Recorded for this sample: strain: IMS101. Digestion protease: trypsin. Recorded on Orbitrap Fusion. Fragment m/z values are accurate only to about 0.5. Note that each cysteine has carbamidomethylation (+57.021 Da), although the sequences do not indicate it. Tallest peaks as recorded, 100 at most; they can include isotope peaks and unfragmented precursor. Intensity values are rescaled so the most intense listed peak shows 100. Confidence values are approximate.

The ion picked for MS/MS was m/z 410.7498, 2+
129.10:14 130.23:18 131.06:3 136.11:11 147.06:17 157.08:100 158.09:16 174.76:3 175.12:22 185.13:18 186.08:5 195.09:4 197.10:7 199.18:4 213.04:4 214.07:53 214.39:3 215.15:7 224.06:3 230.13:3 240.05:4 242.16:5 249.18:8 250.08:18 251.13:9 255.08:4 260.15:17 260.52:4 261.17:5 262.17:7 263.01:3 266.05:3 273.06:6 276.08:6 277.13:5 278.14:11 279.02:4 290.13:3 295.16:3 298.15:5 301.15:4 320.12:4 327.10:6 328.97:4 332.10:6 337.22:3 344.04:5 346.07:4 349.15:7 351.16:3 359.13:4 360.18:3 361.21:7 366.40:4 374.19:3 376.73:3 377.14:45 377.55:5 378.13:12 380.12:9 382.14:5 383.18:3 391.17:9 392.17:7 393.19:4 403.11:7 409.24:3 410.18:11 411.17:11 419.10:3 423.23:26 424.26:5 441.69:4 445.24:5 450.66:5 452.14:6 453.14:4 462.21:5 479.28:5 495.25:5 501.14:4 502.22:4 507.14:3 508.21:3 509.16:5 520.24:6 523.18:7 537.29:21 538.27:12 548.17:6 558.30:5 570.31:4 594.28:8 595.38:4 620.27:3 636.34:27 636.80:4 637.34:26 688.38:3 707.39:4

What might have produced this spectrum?
- AIVNYLK (0.98)

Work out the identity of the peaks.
{"129.10": "y1-H2O", "136.11": "imm. Y", "147.06": "y1", "157.08": "a2", "185.13": "b2", "260.15": "y2", "380.12": "b4-H2O", "423.23": "y3", "424.26": "y3 13C", "537.29": "y4", "636.34": "y5"}

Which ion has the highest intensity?
Assignment for m/z 157.08: a2, i.e. the first 2 residues (AI), charge 1+, minus CO.

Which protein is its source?
3-dehydroquinate dehydratase (aroQ, Q111G7), residues 140 to 146.

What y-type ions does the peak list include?
y1, y2, y3, y4 and y5.

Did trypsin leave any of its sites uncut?
Zero missed sites.